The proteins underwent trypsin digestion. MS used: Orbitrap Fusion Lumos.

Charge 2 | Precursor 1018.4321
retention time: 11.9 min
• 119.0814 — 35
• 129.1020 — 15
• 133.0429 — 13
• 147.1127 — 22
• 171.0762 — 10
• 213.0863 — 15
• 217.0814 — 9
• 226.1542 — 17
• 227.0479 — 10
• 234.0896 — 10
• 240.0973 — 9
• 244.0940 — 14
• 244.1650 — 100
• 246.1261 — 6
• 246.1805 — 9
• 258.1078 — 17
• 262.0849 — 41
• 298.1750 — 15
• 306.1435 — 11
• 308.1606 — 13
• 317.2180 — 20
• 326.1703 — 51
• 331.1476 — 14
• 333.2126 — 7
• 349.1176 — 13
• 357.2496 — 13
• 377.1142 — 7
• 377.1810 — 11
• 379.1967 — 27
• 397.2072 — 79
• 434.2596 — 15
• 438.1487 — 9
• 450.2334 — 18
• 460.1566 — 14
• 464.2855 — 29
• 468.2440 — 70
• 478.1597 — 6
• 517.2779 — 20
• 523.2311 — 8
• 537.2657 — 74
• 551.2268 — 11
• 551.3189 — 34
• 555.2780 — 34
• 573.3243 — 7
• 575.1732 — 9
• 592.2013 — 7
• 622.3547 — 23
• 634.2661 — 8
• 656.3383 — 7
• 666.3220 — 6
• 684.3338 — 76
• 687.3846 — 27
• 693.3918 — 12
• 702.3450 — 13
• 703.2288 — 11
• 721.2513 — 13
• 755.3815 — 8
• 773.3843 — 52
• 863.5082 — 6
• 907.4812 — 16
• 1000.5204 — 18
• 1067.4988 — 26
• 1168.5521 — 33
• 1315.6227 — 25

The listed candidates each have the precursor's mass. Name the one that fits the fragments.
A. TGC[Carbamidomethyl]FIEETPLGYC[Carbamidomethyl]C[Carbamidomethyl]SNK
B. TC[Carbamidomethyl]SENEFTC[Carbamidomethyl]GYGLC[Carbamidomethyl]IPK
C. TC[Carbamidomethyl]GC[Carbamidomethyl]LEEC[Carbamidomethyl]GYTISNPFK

B = TC[Carbamidomethyl]SENEFTC[Carbamidomethyl]GYGLC[Carbamidomethyl]IPK.

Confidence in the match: 99%
Annotated peaks: y1-H2O 129.1020, Imm-C(cam) 133.0429, y1 147.1127, y2-H2O 226.1542, a2 234.0896, y2 244.1650, b2 262.0849, b3 349.1176, y3 357.2496, internal C[Carbamidomethyl]SE 377.1142, b4 478.1597, y4 517.2779, b5-NH3 575.1732, b5 592.2013, y6 687.3846, b6-H2O 703.2288, b6 721.2513, y9 1067.4988, y10 1168.5521, y11 1315.6227